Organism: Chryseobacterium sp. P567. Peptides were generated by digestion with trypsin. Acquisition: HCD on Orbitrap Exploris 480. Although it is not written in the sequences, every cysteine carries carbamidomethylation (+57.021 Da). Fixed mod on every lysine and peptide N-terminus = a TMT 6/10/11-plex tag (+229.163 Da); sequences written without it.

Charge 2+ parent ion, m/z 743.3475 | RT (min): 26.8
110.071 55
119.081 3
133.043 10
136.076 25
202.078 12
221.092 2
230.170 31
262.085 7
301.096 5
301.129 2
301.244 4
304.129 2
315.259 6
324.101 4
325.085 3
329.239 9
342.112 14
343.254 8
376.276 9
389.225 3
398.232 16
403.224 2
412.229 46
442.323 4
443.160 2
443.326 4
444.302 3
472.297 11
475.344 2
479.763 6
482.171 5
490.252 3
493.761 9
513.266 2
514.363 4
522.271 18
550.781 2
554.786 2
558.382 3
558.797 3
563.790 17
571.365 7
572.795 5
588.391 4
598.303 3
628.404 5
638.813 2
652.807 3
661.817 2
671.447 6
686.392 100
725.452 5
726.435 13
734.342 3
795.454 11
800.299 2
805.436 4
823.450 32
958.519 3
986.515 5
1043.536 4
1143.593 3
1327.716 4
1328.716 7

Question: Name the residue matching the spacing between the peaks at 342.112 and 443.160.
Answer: Subtraction gives 101.048, which matches the residue mass of threonine (T) (101.048).

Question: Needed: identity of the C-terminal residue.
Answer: Y, tyrosine.

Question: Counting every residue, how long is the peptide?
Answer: Number of residues: 10.

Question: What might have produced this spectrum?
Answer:
#1 IEVDHYGTCY (prob. 0.99)

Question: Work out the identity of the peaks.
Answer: 110.071 -> imm. H, 133.043 -> imm. C(cam), 136.076 -> imm. Y, 221.092 -> int. YG, 230.170 -> cleaved tag, 262.085 -> int. TC, 301.129 -> int. HY, 315.259 -> a1, 324.101 -> y2-H2O, 342.112 -> y2, 343.254 -> b1, 403.224 -> b5-H2O++, 412.229 -> b5++, 443.160 -> y3, 444.302 -> a2, 472.297 -> b2, 482.171 -> y4-H2O, 493.761 -> b6++, 513.266 -> b7-H2O++, 522.271 -> b7++, 563.790 -> b8-H2O++, 571.365 -> b3, 572.795 -> b8++, 652.807 -> b9++, 686.392 -> b4, 734.342 -> prec-H2O++, 795.454 -> a5, 800.299 -> y6, 805.436 -> b5-H2O, 823.450 -> b5, 958.519 -> a6, 986.515 -> b6, 1043.536 -> b7

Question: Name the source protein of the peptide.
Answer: M42 family peptidase (EG352_01535, A0AAD0YQM2, Chryseobacterium indologenes), residues 42 to 51; number of other genes with the same peptide: 4.

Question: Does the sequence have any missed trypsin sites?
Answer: None were missed.